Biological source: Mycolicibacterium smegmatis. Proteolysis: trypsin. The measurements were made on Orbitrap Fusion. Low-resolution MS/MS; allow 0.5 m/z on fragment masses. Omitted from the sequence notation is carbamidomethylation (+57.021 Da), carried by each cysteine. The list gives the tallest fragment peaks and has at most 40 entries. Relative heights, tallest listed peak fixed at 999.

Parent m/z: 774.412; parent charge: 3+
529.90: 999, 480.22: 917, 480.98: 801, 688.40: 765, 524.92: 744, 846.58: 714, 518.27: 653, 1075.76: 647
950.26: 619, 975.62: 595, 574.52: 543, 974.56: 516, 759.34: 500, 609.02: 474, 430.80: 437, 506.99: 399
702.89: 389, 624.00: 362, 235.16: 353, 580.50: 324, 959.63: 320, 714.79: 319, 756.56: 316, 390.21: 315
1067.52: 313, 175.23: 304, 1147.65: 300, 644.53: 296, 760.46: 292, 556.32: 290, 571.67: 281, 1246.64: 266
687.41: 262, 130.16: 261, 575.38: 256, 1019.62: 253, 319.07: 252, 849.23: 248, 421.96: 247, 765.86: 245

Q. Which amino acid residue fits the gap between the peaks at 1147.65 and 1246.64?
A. Difference 98.99, in line with valine (V) (residue mass 99.07).

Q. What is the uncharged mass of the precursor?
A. From (m/z − 1.00728) × 3 we get 2320.214 Da.

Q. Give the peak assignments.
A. y(3) = 319.07 | y(4) = 390.21 | y(6) = 518.27 | y(8) = 688.40 | y(9) = 759.34 | y(12) = 974.56 | y(19)^2 = 849.23 | y(21)^2 = 950.26 | y(23)^2 = 1067.52 | b(10)^2 = 524.92 | b(11) = 1147.65 | b(11)^2 = 574.52 | b(12) = 1246.64 | b(12)^2 = 624.00 | b(14)^2 = 702.89 | y(1)-NH3 = 130.16 | y(9) isotope = 760.46

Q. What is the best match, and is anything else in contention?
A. STPHSDRPVAVVTGASAGIGAATAK [confident]

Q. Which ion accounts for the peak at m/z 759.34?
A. m/z 759.34 is due to y(9), that is, the last 9 residues (AGIGAATAK), charge 1+.

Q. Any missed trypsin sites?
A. No.

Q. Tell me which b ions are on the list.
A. b10, b11, b12 and b14.